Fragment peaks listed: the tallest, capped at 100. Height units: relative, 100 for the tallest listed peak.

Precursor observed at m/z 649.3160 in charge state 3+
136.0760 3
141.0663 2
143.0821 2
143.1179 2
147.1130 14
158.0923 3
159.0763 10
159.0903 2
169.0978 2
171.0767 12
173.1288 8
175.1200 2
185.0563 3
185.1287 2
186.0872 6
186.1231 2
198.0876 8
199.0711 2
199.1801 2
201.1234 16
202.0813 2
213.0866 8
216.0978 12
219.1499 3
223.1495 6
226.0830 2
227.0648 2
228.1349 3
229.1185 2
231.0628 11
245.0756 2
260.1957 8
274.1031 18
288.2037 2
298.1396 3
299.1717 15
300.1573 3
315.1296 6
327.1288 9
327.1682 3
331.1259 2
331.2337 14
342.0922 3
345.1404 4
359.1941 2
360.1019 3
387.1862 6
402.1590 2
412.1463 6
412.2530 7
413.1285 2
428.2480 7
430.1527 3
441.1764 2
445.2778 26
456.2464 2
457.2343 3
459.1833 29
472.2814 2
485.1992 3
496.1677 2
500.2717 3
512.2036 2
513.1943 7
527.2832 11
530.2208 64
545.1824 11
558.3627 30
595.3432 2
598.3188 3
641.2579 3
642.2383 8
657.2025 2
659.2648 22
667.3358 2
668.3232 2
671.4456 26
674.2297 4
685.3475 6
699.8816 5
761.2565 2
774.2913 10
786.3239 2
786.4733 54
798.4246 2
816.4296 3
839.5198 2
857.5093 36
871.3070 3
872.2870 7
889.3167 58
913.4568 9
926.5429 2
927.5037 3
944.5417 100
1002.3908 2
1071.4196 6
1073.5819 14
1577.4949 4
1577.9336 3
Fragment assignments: 147.1130 (y1), 260.1957 (y2), 331.2337 (y3), 445.2778 (y4), 558.3627 (y5), 671.4456 (y6), 786.4733 (y7), 857.5093 (y8), 944.5417 (y9), 216.0978 (b2), 345.1404 (b3), 459.1833 (b4), 530.2208 (b5), 659.2648 (b6), 774.2913 (b7), 889.3167 (b8), 428.2480 (y4-NH3), 198.0876 (b2-H2O), 327.1288 (b3-H2O), 441.1764 (b4-H2O), 513.1943 (b5-NH3), 641.2579 (b6-H2O), 642.2383 (b6-NH3), 871.3070 (b8-H2O), 872.2870 (b8-NH3), 1071.4196 (b10-H2O), 141.0663 (internal SA-H2O), 158.0923 (internal NA-CO), 159.0763 (internal SA), 173.1288 (internal IS-CO), 185.1287 (internal AI), 186.0872 (internal NA), 201.1234 (internal IS), 227.0648 (internal ED-H2O), 228.1349 (internal LN), 229.1185 (internal DI), 231.0628 (internal DD), 245.0756 (internal ED), 274.1031 (internal SAD), 299.1717 (internal LNA), 300.1573 (internal ADL), 315.1296 (internal ENA), 331.1259 (internal SEN), 342.0922 (internal EDD-H2O), 360.1019 (internal EDD), 387.1862 (internal DISA), 402.1590 (internal SENA), 412.2530 (internal LLNA), 456.2464 (internal DLLN)
Potential peptides:
1. [Carbamidomethyl]-ASENAEDDISADLLNAIK, 0.70

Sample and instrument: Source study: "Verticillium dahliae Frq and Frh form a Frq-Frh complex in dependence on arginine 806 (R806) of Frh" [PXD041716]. The sample derives from Verticillium dahliae JR2. Digest: trypsin. Spectra from Q Exactive HF. Note that fragments of known charge are reported as if singly charged.